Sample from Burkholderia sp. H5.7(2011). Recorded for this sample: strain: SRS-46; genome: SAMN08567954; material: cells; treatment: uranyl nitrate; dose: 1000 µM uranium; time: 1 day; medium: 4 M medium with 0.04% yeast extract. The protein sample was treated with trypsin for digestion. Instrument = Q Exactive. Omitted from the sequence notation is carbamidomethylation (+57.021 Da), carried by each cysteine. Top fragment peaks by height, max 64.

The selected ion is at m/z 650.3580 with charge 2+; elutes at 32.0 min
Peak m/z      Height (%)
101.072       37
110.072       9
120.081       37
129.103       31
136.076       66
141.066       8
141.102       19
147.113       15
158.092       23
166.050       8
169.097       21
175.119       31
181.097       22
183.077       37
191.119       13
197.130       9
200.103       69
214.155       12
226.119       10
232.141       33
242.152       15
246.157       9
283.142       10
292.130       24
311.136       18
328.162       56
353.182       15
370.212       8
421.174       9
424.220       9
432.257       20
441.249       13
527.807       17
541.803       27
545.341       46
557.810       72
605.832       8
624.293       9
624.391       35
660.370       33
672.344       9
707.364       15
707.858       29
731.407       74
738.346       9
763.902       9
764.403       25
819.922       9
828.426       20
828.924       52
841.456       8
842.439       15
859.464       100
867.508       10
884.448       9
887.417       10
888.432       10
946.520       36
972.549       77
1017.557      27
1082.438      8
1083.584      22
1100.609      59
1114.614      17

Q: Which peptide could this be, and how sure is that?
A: AQQLQADLSVAR [0.99]

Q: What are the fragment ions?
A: {"Q immonium": 101.072, "y1-NH3": 158.092, "y1": 175.119, "b2-NH3": 183.077, "b2": 200.103, "internal QL-CO": 214.155, "internal QL": 242.152, "y2": 246.157, "b3-NH3": 311.136, "b3": 328.162, "internal QQL": 370.212, "b4-NH3": 424.220, "y4": 432.257, "b4": 441.249, "y10-H2O++": 541.803, "y5": 545.341, "y11-H2O++": 605.832, "y6": 660.370, "y7": 731.407, "b7-NH3": 738.346, "y8-H2O": 841.456, "y8-NH3": 842.439, "y8": 859.464, "y9": 972.549, "y10-NH3": 1083.584, "y10": 1100.609}

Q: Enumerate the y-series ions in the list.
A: y1, y2, y4, y5, y6, y7, y8, y9 and y10.

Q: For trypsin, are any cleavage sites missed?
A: None present.

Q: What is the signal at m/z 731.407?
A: The peak at m/z 731.407 belongs to y7, i.e. the last 7 residues (ADLSVAR), charge 1+.

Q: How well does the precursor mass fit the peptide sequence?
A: Calculated m/z: 650.3544; error: +5.5 ppm.